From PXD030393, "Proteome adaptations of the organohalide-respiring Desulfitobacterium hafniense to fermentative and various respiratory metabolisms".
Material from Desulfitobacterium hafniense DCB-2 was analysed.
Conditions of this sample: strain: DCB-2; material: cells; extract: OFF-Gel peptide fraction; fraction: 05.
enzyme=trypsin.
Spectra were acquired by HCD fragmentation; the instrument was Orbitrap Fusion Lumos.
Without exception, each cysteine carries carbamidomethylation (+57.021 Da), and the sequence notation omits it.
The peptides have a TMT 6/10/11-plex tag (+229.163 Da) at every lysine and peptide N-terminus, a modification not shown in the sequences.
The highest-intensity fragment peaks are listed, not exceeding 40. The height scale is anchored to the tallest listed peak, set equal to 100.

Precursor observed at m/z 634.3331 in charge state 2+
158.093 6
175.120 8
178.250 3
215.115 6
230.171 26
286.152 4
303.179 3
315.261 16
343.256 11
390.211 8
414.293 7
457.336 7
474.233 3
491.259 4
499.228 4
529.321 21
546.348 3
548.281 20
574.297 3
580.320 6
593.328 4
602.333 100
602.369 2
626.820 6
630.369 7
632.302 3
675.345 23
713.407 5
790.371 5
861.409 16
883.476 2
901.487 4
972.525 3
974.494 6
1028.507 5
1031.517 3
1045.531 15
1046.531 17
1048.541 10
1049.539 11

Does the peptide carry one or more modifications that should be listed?
Yes, it carries oxidation on M5.

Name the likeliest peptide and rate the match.
- IADTM(ox)TSAGR (prob. 0.99)

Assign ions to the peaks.
m/z 602.333: prec-CH4SO²⁺
m/z 230.171: cleaved tag
m/z 675.345: y7-CH4SO
m/z 529.321: b3
m/z 315.261: a1
m/z 861.409: y9-CH4SO
m/z 343.256: b1
m/z 390.211: y4
m/z 175.120: y1
m/z 630.369: b4
m/z 414.293: b2
m/z 215.115: y2-NH3
m/z 158.093: y1-NH3
m/z 713.407: b5-CH4SO
m/z 790.371: y8-CH4SO
m/z 286.152: y3-NH3
m/z 491.259: y5
m/z 901.487: b7-CH4SO
m/z 972.525: b8-CH4SO
m/z 303.179: y3
m/z 474.233: y5-NH3
m/z 574.297: y6-CH4SO

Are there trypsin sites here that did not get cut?
No.

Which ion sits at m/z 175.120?
Peak m/z 175.120 -> y1: the last residue (R), charge 1+.